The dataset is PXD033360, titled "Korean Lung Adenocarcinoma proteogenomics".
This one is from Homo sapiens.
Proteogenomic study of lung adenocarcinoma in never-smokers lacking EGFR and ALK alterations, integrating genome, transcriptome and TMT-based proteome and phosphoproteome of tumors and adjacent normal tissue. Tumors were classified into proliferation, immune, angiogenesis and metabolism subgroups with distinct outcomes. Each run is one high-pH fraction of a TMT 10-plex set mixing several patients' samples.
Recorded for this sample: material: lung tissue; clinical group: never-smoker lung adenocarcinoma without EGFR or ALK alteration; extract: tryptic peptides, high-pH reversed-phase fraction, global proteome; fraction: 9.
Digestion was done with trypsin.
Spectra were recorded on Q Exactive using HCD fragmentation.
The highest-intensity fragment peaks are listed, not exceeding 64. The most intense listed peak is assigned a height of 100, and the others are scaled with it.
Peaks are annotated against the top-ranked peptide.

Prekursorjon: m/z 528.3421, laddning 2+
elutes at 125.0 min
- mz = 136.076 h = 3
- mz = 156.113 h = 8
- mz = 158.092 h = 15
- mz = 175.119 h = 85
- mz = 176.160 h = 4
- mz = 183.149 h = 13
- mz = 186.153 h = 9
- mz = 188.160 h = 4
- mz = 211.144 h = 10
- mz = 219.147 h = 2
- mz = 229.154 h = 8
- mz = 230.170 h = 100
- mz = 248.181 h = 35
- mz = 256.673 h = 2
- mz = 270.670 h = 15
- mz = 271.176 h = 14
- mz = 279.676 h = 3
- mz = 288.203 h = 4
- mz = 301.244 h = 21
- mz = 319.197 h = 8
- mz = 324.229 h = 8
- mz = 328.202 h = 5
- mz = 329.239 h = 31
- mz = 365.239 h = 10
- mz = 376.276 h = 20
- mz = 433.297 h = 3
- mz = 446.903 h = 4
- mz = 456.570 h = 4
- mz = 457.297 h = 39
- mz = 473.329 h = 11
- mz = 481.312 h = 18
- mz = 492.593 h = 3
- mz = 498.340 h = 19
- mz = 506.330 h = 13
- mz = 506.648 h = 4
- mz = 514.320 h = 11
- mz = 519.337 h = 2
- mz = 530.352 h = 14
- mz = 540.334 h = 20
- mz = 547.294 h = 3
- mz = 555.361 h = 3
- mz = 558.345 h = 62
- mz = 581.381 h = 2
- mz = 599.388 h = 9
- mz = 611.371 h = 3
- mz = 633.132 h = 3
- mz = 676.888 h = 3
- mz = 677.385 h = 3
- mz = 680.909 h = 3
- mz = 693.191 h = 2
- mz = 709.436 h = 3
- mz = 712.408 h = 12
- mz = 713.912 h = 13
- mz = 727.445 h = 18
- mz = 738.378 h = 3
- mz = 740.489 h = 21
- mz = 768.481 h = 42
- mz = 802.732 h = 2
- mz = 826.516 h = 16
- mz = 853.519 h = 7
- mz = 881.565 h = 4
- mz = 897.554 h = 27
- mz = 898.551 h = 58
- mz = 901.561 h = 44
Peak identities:
- y1, 175.119
- y2, 288.203
- y4, 498.340
- y5, 599.388
- y6, 727.445
- b1, 329.239
- b2, 457.297
- b3, 558.345
- b5, 768.481
- b6, 881.565
- y1-NH3, 158.092
- y2-NH3, 271.176
- y4-NH3, 481.312
- y5-H2O, 581.381
- y6-H2O, 709.436
- b3-H2O, 540.334
- a1, 301.244
- a3, 530.352
- a5, 740.489
- parent-H2O^2, 519.337
- int(PL-CO), 183.149
- int(PL), 211.144
- int(PLL), 324.229
- tag ion, 230.170
Proposed peptides:
- (+229.16)-VQTPLLR (98%)
Formula: C45[13C]4H87N12[15N]O12 | Monoisotopic mass: 1054.6702 Da | Error: -0.5 ppm | Matched intensity: 59% | Cleavages seen: 5 of 6 | Source protein: Septin-9 (SEPTIN9, Q9UHD8) | Species: Homo sapiens | Precursor neutral mass: 1054.670 Da